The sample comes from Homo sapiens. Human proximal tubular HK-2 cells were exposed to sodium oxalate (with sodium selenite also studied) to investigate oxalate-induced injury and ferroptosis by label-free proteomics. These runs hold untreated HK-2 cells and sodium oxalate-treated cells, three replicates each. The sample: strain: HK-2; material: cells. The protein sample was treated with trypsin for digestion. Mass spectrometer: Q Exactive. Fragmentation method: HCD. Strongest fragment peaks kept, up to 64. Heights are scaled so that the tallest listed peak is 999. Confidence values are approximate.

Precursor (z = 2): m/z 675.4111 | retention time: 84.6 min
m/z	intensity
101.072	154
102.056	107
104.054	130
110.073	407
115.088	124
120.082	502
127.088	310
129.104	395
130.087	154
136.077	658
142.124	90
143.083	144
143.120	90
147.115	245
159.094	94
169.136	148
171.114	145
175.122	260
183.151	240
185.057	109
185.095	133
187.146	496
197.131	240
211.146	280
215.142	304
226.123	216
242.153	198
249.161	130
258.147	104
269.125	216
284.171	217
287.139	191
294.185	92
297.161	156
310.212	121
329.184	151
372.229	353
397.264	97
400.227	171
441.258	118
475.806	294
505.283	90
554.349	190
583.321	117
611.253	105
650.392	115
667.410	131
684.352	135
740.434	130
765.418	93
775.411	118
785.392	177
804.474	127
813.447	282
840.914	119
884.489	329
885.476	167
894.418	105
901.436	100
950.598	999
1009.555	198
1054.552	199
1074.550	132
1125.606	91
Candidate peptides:
- AASGLPLMVIIHK, probability 70%
- something else, probability 30%
Peak labels: {"950.598": "y8", "110.073": "imm H", "129.104": "y1-18", "372.229": "a5", "475.806": "y8^2+", "147.115": "y1", "284.171": "y2", "269.125": "b4-18", "287.139": "b4", "400.227": "b5", "130.087": "y1-17", "329.184": "int. ASGL", "143.083": "b2", "104.054": "imm M", "115.088": "a2", "441.258": "int. PLMV", "258.147": "int. SGL", "397.264": "y3"}